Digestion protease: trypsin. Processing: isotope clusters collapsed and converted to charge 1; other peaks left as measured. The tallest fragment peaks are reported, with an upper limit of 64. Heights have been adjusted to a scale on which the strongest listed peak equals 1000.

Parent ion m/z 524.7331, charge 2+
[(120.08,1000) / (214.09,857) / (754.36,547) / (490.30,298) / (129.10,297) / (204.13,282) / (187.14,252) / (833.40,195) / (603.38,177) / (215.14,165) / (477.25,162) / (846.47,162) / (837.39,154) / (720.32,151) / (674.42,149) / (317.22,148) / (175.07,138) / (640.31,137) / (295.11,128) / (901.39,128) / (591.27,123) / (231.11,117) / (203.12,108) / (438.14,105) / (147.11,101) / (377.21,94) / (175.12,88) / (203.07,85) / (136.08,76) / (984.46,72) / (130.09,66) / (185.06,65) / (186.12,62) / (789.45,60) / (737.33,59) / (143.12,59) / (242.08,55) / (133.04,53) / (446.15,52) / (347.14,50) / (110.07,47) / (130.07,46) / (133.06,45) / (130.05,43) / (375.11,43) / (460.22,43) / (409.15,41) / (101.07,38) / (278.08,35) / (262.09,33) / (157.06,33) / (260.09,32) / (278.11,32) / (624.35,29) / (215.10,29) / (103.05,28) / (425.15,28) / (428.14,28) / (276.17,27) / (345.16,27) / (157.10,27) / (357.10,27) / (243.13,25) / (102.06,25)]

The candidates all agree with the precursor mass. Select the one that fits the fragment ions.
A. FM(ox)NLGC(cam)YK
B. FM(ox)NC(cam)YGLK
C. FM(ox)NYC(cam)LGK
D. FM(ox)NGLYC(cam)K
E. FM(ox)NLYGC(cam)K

Answer: C
The number of matched b and y ions is 6 for A, 7 for B, 9 for C, 6 for D and 6 for E.

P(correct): 0.99
Annotated peaks: 120.08 [imm(F)] | 129.10 [y(1)-H2O] | 130.09 [y(1)-NH3] | 133.04 [imm(C(cam))] | 136.08 [imm(Y)] | 147.11 [y(1)] | 186.12 [y(2)-H2O] | 204.13 [y(2)] | 231.11 [b(2)-CH4SO] | 295.11 [b(2)] | 317.22 [y(3)] | 345.16 [b(3)-CH4SO] | 409.15 [b(3)] | 425.15 [int(M(ox)NY)] | 438.14 [int(NYC(cam))] | 460.22 [y(4)-NH3] | 477.25 [y(4)] | 640.31 [y(5)] | 737.33 [y(6)-NH3] | 754.36 [y(6)] | 837.39 [y(7)-CH4SO] | 901.39 [y(7)]